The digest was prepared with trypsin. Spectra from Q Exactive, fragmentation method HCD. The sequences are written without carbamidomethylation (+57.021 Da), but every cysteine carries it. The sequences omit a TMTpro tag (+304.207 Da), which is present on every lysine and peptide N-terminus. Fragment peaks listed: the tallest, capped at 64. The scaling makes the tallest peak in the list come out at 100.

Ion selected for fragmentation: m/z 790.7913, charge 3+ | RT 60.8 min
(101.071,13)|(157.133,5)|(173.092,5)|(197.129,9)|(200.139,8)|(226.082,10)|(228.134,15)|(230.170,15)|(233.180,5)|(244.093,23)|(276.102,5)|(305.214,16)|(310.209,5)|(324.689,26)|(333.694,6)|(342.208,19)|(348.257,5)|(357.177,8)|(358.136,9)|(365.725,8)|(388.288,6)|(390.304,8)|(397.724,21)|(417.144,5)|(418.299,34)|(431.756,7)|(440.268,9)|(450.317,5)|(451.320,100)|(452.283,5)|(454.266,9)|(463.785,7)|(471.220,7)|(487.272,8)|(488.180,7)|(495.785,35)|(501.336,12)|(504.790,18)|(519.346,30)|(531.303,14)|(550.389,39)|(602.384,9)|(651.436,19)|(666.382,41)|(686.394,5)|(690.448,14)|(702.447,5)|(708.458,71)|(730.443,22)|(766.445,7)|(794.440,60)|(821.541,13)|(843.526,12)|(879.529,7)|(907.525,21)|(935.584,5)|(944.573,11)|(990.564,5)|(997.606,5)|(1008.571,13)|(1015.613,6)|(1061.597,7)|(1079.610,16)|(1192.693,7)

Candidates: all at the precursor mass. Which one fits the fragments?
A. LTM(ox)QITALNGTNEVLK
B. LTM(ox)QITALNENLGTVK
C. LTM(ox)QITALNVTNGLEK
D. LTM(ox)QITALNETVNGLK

B fits best. Number of matched b and y ions: 9 for A, 14 for B, 9 for C and 10 for D.

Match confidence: 0.99
Fragment assignments: 101.071 immonium Q, 173.092 internal TA, 200.139 internal LN-CO, 226.082 internal NE-H2O, 228.134 internal LN, 244.093 internal NE, 276.102 internal M(ox)Q, 305.214 tag ion, 357.177 internal LNE, 358.136 internal NEN, 390.304 a1, 418.299 b1, 451.320 y1, 471.220 internal LNEN, 501.336 b2-H2O, 519.346 b2, 550.389 y2, 602.384 b3-CH4SO, 651.436 y3, 666.382 b3, 690.448 y4-H2O, 708.458 y4, 730.443 b4-CH4SO, 766.445 a4, 794.440 b4, 821.541 y5, 843.526 b5-CH4SO, 879.529 a5, 907.525 b5, 935.584 y6, 944.573 b6-CH4SO, 990.564 b6-H2O, 1008.571 b6, 1015.613 b7-CH4SO, 1061.597 b7-H2O, 1079.610 b7, 1192.693 b8